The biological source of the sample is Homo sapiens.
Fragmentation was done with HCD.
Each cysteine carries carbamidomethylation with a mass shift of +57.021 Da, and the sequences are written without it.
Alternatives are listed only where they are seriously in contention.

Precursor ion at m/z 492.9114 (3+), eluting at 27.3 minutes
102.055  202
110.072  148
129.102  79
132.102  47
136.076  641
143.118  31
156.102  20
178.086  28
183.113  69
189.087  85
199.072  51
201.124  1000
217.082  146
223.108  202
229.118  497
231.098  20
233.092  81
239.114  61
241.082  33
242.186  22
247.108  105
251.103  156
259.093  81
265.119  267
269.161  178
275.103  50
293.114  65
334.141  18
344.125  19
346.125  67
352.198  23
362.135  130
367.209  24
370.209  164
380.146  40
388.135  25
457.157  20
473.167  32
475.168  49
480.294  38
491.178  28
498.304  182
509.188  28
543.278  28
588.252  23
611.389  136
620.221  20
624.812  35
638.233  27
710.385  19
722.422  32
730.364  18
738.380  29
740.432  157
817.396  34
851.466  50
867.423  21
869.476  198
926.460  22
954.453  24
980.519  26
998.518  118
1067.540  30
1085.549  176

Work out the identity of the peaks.
102.055 → E immonium
110.072 → H immonium
132.102 → y1+
136.076 → Y immonium
189.087 → internal SE-CO
199.072 → internal SE-H2O
201.124 → a2+
217.082 → internal SE
223.108 → internal YS-CO
229.118 → b2+
231.098 → internal EE-CO
233.092 → internal YS-H2O
239.114 → internal TH
241.082 → internal EE-H2O
242.186 → internal LK
251.103 → internal YS
259.093 → internal EE
265.119 → internal EY-CO
269.161 → y2+
275.103 → internal EY-H2O
293.114 → internal EY
346.125 → internal SEE
352.198 → y3-H2O+
362.135 → internal EYS-H2O
367.209 → internal KTH
370.209 → y3+
380.146 → internal EYS
388.135 → internal EEE
475.168 → internal SEEE
480.294 → y4-H2O+
498.304 → y4+
509.188 → internal EYSE
543.278 → y9++
611.389 → y5+
624.812 → y10++
722.422 → y6-H2O+
740.432 → y6+
851.466 → y7-H2O+
869.476 → y7+
998.518 → y8+
1067.540 → y9-H2O+
1085.549 → y9+

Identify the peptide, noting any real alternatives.
VEYSEEELKTHI
Certainty: 0.99

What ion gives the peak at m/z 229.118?
Peak at m/z 229.118, assigned b2+: the first 2 residues (VE), charge 1+.

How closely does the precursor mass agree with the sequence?
A theoretical m/z of 492.9121 puts the error at -1.4 ppm.

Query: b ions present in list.
b2.